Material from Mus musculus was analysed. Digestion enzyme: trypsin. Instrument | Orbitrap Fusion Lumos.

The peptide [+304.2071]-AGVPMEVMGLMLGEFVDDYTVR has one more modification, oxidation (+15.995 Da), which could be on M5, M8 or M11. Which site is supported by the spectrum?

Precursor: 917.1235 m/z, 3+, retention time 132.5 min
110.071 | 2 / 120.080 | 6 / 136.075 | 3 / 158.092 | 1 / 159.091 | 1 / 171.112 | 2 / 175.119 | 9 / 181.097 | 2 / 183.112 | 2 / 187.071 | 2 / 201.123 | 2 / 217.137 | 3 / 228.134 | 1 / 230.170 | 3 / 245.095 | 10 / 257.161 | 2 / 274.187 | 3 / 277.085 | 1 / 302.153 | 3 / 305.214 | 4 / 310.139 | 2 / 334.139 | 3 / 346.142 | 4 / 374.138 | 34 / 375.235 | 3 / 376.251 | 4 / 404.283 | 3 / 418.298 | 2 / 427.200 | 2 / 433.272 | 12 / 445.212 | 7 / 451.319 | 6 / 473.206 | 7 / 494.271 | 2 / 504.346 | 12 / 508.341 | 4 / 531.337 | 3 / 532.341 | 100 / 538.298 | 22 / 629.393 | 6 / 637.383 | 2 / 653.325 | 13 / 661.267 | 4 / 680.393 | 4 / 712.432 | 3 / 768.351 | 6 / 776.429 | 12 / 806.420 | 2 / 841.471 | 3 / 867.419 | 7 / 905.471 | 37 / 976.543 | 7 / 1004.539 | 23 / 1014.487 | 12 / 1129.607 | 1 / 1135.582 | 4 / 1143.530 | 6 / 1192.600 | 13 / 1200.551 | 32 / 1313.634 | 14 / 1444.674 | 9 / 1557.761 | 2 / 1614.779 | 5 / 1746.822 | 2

The modification must be on M5, not on M8, to fit b5+ at 776.429, b6+ at 905.471 and b7+ at 1004.539. M5, not M11, is consistent with b6+ at 905.471, b7+ at 1004.539 and b9+ at 1192.600. M5 bears the modification, and the peptide is [+304.2071]-AGVPM[+15.9949]EVMGLMLGEFVDDYTVR.

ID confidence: 99%
Assignments:
y1+ +R 175.12
y2+ +V 274.19
y3+ +T 375.24
y4+ +Y 538.30
y5+ +D 653.33
y6+ +D 768.35
y7+ +V 867.42
y8+ +F 1014.49
y9+ +E 1143.53
y10+ +G 1200.55
y11+ +L 1313.63
y12+ +M 1444.67
y13+ +L 1557.76
y14+ +G 1614.78
b1+ +[+304.2071]-A 376.25
b2+ +G 433.27
b3+ +V 532.34
b4+ +P 629.39
b5+ +M[+15.9949] 776.43
b6+ +E 905.47
b7+ +V 1004.54
b8+ +M 1135.58
b9+ +G 1192.60
y1-NH3+ 158.09
y2-NH3+ 257.16
b5-CH4SO+ 712.43
b6-CH4SO+ 841.47
a3+ 504.35
a7+ 976.54
internal-GL 171.11
internal-TV-H2O 183.11
internal-GE 187.07
internal-TV 201.12
internal-PM[+15.9949] 245.10
internal-M[+15.9949]E 277.09
internal-MGL 302.15
internal-GEF 334.14
internal-PM[+15.9949]E 374.14
internal-VPM[+15.9949]E 473.21
internal-PM[+15.9949]EVMG 661.27
immonium F 120.08
immonium Y 136.08
whole tag 305.21